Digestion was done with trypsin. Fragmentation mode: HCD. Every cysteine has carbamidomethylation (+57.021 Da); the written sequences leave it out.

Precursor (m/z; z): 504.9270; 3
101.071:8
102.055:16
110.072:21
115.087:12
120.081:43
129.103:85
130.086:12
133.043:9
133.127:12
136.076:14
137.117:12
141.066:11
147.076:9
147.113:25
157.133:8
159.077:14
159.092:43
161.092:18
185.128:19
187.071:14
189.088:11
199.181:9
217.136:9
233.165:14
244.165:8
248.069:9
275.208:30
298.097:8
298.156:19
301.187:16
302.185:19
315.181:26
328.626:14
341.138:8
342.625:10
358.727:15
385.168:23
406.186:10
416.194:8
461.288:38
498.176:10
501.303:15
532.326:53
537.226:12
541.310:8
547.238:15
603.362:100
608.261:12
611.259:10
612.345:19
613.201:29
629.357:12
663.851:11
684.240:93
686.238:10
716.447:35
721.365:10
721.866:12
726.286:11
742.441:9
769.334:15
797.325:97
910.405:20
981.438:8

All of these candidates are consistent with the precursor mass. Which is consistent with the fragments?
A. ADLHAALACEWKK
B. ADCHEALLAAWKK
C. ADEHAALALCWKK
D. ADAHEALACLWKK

B

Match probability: 99%
Annotation:
- 102.055: E immonium
- 110.072: H immonium
- 129.103: y_1-H2O
- 130.086: y_1-NH3
- 133.043: C(cam) immonium
- 147.113: y_1
- 157.133: internal-AL-CO
- 159.077: a_2
- 159.092: W immonium
- 185.128: internal-AL
- 187.071: b_2
- 275.208: y_2
- 298.097: b_5-H2O++
- 302.185: y_5++
- 315.181: internal-WK
- 342.625: b_6++
- 358.727: y_6++
- 461.288: y_3
- 498.176: internal-CHEA
- 532.326: y_4
- 603.362: y_5
- 613.201: b_5
- 663.851: y_11++
- 684.240: b_6
- 716.447: y_6
- 721.365: y_12++
- 721.866: y_12++ 13C
- 769.334: a_7
- 797.325: b_7
- 910.405: b_8
- 981.438: b_9